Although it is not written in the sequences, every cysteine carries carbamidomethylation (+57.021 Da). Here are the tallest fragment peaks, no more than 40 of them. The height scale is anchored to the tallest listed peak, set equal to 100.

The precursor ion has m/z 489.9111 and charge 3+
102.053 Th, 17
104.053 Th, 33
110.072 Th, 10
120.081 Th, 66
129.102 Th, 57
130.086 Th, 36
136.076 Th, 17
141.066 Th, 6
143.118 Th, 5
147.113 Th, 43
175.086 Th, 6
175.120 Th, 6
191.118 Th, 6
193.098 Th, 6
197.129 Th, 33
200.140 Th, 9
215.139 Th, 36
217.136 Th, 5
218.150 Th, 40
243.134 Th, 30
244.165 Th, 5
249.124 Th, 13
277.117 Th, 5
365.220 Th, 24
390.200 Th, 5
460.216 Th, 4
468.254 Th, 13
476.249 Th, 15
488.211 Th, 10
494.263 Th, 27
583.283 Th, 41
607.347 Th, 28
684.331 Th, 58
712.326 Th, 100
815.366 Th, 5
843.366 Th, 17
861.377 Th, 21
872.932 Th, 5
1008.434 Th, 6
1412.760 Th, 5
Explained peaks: {"y1 +K": 147.11, "y2 +A": 218.15, "y3 +F": 365.22, "y4 +E": 494.26, "y5 +L": 607.35, "b2 +EL": 243.13, "b7": 861.38, "y1-H2O": 129.10, "y1-NH3": 130.09, "y2-H2O": 200.14, "y4-H2O": 476.25, "b4-H2O": 468.25, "b5-H2O": 583.28, "b6-H2O": 712.33, "b7-H2O": 843.37, "a2": 215.14, "internal-EF-CO": 249.12, "internal-EF": 277.12, "internal-LEF": 390.20, "internal-SRDE": 488.21, "Imm-M": 104.05, "Imm-F": 120.08}
Putative peptide: ELSRDEMLEFAK - secure, 99%
Formula: C63H102N16O22S
Theoretical neutral mass: 1466.7075 Da
Mass error: +2.7 ppm
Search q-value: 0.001
Protein: Carboxyl-terminal protease (TPE_1680, S5ZNK7)
Residues: 406-417
Precursor neutral mass: 1466.711 Da
Order not shown by the fragments: E1-L2, S3-M7

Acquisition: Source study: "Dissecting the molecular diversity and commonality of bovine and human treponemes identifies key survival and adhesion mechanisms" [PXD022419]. The sample: organism: Treponema pedis; material: cell pellet. Proteolysis was carried out with trypsin. For these measurements the instrument was Q Exactive.